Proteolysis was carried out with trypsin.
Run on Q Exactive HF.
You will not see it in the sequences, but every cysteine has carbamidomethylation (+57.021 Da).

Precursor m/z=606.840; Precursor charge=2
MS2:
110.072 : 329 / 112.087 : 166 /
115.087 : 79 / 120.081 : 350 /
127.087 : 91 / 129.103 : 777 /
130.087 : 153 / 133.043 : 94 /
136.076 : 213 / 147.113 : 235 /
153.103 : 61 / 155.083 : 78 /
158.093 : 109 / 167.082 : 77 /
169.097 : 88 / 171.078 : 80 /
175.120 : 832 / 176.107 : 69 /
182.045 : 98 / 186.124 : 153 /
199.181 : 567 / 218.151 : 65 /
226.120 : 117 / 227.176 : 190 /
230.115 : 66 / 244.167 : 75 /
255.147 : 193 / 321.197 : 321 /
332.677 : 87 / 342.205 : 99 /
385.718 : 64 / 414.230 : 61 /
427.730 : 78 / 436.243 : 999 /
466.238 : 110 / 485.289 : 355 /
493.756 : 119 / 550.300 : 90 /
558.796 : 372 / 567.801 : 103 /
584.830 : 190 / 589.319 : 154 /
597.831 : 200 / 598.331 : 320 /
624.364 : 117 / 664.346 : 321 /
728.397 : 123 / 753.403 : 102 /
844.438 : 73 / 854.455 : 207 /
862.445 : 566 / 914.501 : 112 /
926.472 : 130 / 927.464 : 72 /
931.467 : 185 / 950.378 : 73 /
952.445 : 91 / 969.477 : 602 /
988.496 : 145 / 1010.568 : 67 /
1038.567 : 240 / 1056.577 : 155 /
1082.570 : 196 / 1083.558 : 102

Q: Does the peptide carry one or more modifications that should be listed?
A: No, none.

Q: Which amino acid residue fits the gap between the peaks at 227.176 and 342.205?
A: Observed 115.029, residue mass 115.027, matched to aspartate (D).

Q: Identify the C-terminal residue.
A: Arginine [R].

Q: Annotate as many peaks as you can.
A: 175.120 y1; 485.289 y4; 321.197 y5++; 385.718 y6++; 436.243 y7++; 493.756 y8++; 550.300 y9++; 227.176 b2; 342.205 b3; 728.397 b6; 1038.567 b9; 158.093 y1-NH3; 624.364 y5-NH3; 753.403 y6-NH3; 854.455 y7-NH3; 427.730 y7-NH3++; 969.477 y8-NH3; 1082.570 y9-NH3; 199.181 a2; 1010.568 a9; 597.831 parent-H2O++; 598.331 parent-NH3++; 112.087 imm. R-NH3

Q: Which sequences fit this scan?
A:
1. LLDTERPVNR (secure, 99%)

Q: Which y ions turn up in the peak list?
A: y1, y4, y5, y6, y7, y8 and y9.